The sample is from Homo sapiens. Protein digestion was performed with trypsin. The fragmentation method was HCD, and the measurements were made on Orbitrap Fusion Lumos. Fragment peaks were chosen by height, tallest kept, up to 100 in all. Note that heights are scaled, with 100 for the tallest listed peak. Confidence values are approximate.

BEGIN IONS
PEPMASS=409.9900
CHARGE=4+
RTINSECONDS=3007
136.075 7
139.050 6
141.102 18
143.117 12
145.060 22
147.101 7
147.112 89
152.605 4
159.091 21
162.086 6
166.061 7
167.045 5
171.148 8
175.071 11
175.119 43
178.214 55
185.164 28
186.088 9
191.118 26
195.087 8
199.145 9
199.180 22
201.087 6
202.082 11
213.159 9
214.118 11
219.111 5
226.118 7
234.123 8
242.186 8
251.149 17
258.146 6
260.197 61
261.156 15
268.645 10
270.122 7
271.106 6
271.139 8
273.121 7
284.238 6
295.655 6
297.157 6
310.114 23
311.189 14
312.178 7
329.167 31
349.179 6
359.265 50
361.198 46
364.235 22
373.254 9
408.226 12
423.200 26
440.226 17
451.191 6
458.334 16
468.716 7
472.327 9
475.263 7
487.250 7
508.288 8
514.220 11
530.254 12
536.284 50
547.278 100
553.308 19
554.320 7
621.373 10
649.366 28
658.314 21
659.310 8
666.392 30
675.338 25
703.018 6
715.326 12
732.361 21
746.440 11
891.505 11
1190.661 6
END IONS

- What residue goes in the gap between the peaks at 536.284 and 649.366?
  gap=113.082; residue=leucine or isoleucine (L/I); residue mass=113.084

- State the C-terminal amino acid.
  Lysine [K].

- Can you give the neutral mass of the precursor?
  Computed: 1635.931 Da. Method: (m/z − 1.00728) × 4.

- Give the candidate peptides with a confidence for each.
  LLHGDIK[GG]SSNVVIK
Estimated confidence: near certain, 98%

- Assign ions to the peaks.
  147.112 y1
199.180 a2
242.186 y2-H2O
260.197 y2
268.645 b5²⁺
310.114 int. HGD
359.265 y3
364.235 b3
423.200 int. LHGD
458.334 y4
508.288 a5
536.284 b5
621.373 a6
649.366 b6
746.440 y7
891.505 b7

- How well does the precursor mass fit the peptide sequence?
  The calculated value is m/z 409.9900, and the resulting error is +0.1 ppm.

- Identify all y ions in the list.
  y1, y2, y3, y4 and y7.